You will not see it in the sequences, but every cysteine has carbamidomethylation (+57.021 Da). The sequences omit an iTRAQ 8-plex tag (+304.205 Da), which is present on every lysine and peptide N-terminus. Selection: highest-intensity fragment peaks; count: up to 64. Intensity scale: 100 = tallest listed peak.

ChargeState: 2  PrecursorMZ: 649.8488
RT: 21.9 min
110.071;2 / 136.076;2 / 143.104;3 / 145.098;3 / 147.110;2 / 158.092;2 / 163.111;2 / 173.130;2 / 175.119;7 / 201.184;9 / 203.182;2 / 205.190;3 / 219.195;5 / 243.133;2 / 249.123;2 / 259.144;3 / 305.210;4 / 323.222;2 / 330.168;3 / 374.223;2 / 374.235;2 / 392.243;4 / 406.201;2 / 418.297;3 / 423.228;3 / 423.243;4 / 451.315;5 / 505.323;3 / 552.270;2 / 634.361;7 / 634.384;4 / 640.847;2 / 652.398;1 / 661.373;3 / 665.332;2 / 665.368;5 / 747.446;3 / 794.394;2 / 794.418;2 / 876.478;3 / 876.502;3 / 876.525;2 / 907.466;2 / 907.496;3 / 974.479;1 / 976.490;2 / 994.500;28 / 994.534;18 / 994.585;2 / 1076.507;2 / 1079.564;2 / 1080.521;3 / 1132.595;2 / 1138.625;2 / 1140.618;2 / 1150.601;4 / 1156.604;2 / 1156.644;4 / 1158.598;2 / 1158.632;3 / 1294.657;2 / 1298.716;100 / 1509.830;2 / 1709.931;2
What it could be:
#1 SLEIEFTR, high, 99%
Mods: only the fixed ones | Molecular formula: C51[13C]7H95N14[15N]O18 | Theoretical neutral mass: 1297.7185 Da | Cleavages seen: 6 of 7 | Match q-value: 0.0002
Annotated peaks: 158.092 (y1-NH3), 175.119 (y1), 259.144 (y2-NH3), 305.210 (whole tag), 392.243 (b1), 406.201 (y3-NH3), 423.228 (y3), 505.323 (b2), 552.270 (y4), 634.361 (b3), 640.847 (p-H2O++), 665.368 (y5), 747.446 (b4), 794.394 (y6), 876.502 (b5), 907.496 (y7), 1298.716 (p)

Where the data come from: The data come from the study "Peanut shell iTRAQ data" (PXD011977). The sample derives from Arachis hypogaea. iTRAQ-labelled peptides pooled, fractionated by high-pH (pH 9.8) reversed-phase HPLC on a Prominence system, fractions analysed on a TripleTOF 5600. The protein sample was treated with trypsin for digestion. Recorded on TripleTOF 5600.